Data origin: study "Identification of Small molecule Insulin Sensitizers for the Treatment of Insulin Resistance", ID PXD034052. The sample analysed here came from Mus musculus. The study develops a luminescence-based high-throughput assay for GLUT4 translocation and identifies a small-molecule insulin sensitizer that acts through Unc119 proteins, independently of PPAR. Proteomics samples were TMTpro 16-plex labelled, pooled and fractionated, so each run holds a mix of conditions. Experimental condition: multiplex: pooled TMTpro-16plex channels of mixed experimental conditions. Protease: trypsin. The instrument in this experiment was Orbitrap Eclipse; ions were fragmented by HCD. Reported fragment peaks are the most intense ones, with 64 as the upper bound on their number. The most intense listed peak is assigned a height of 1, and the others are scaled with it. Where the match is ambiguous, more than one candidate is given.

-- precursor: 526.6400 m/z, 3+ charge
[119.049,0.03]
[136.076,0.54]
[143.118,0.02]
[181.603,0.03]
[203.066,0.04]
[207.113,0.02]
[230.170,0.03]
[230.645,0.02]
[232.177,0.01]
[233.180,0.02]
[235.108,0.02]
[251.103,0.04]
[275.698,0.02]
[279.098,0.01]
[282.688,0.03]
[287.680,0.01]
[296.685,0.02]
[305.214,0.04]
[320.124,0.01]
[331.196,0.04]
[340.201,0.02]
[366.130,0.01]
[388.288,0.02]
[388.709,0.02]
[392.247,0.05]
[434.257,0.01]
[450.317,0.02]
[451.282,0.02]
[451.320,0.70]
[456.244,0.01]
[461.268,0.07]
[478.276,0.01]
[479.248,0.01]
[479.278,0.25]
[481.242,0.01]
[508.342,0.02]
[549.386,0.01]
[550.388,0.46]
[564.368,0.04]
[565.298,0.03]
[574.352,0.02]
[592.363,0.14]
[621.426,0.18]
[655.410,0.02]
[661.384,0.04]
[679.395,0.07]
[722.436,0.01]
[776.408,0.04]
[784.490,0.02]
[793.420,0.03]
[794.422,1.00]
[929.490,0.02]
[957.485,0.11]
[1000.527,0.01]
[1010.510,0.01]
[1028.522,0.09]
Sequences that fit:
#1 [TMTpro]-SSISDYAVK[TMTpro] 0.99
Monoisotopic mass: 1576.8958 Da
Share of listed intensity explained: 88%
Bond coverage: 8 of 8
Protein: Protein arginine N-methyltransferase 1 (Prmt1, Q9JIF0)
Protein positions: 120-128
Protein's organism: Mus musculus
Measured neutral mass: 1576.898 Da
Cleavage: one end was not made by the enzyme
Residues whose order the peaks leave open: none
Annotation:
451.32	y1
550.39	y2
275.70	y2^2+
621.43	y3
784.49	y4
392.25	b1
479.28	b2
592.36	b3
679.40	b4
794.42	b5
957.49	b6
1028.52	b7
461.27	b2-H2O
574.35	b3-H2O
661.38	b4-H2O
776.41	b5-H2O
1010.51	b7-H2O
451.28	a2
564.37	a3
929.49	a6
1000.53	a7
203.07	int SD
207.11	int YA-CO
235.11	int YA
251.10	int DY-CO
279.10	int DY
366.13	int SDY
136.08	immonium Y
305.21	whole tag